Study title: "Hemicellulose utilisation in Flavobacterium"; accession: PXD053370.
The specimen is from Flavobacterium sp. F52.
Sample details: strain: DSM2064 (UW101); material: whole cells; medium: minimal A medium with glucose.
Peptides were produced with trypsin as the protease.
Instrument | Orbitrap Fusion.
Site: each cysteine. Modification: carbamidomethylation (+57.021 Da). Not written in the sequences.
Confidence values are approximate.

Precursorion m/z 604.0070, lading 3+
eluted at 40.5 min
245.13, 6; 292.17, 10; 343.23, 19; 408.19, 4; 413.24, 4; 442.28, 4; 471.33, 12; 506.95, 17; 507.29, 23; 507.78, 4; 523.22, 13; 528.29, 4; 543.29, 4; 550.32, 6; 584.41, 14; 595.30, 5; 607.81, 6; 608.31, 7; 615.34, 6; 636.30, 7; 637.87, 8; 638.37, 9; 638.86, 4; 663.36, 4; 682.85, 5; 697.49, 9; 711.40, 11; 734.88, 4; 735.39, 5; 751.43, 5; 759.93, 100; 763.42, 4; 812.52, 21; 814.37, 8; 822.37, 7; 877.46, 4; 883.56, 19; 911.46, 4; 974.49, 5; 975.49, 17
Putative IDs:
- YKPFYDLADLIKPVK	almost certain
PTMs: none
Precursor error: -4.7 ppm
Explained intensity: 76%
Bonds covered: 10 of 14
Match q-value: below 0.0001
Order not fixed by the main ion series: Y1-K2, Y5-D6, P13-K15
What each peak is: int(PF) 245.13 | b2 292.17 | y3 343.23 | int(PFY) 408.19 | int(LADL) 413.24 | y8++ 442.28 | y4 471.33 | y13+++ 506.95 | y13+++ isotope 507.29 | int(PFYD) 523.22 | y5 584.41 | int(PFYDL) 636.30 | y11++ 637.87 | y11++ isotope 638.37 | y6 697.49 | y12++ 711.40 | y13-NH3++ 751.43 | y13++ 759.93 | y7 812.52 | b6 814.37 | y8 883.56